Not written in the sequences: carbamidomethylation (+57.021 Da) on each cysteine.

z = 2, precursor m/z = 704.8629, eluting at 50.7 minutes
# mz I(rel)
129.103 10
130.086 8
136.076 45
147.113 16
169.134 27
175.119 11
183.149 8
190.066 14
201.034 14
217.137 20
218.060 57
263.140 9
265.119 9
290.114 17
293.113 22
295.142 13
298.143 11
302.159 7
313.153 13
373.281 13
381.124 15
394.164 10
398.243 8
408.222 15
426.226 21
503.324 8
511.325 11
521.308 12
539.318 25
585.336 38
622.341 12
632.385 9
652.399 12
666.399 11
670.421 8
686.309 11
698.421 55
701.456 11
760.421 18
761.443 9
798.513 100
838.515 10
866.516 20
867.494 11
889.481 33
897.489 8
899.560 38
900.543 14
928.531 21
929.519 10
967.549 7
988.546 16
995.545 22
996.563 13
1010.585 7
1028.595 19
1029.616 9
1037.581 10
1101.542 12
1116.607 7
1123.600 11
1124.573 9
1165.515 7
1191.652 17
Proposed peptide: GCYETPGGTILLK
Confidence in the match: confident, 99%
Modifications: only the fixed ones
Chemical formula: C62H101N15O20S
Mass error: +3.2 ppm
Matched intensity: 38%
Stretches of unproven order: G1-C2, G7-I10
Labelled peaks: [(147.113, "y1"), (373.281, "y3"), (701.456, "y7"), (798.513, "y8"), (899.560, "y9"), (1028.595, "y10"), (1191.652, "y11"), (218.060, "b2"), (381.124, "b3"), (129.103, "y1-H2O"), (130.086, "y1-NH3"), (1010.585, "y10-H2O"), (190.066, "a2"), (313.153, "internal-TPGG"), (394.164, "internal-YET"), (539.318, "internal-PGGTIL"), (136.076, "Imm-Y")]

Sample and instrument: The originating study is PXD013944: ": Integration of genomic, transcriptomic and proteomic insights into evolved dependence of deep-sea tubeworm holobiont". Sample details: organism: Paraescarpia echinospica with endosymbiont; material: trophosome; setting: deep-sea cold seep. The digesting enzyme was trypsin. Recorded on LTQ Orbitrap.